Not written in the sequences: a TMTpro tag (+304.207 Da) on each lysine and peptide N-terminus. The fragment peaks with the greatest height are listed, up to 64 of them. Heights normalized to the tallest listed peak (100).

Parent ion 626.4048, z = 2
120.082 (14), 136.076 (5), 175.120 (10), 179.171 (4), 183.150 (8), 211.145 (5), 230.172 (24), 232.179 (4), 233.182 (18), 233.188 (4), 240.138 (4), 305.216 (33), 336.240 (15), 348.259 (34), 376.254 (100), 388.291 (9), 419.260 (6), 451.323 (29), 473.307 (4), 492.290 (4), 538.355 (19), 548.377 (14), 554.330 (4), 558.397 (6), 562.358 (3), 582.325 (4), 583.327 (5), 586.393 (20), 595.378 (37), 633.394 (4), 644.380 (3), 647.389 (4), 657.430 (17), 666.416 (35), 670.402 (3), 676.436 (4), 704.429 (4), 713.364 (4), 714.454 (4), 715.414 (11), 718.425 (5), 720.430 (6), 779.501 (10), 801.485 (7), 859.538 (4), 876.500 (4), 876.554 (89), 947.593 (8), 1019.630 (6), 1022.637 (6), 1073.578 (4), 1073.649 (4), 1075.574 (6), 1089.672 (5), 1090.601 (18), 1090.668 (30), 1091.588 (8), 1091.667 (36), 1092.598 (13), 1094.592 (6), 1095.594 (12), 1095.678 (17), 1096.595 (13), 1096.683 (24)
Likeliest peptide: APLAGSK
Probability: 99%
Mods: only the fixed ones; Precursor mass error: +8.5 ppm; Intensity explained: 52%; Bonds covered: 6 of 6; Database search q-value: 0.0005; Taxon: Mus musculus; Observed mass: 1250.795 Da
Fragment ions: y1 at 451.323 | y2 at 538.355 | y3 at 595.378 | y4 at 666.416 | y5 at 779.501 | y6 at 876.554 | b1 at 376.254 | b2 at 473.307 | b3 at 586.393 | b4 at 657.430 | b5 at 714.454 | b6 at 801.485 | a1 at 348.259 | a3 at 558.397 | internal PL-CO at 183.150 | internal PL at 211.145 | cleaved tag at 305.216

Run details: Taxon: Mus musculus. Sample conditions: run type: fraction series; material: hippocampus; fraction: 9. Digestion of the proteins employed trypsin. Precursors were fragmented using HCD; instrument: Orbitrap Exploris 480.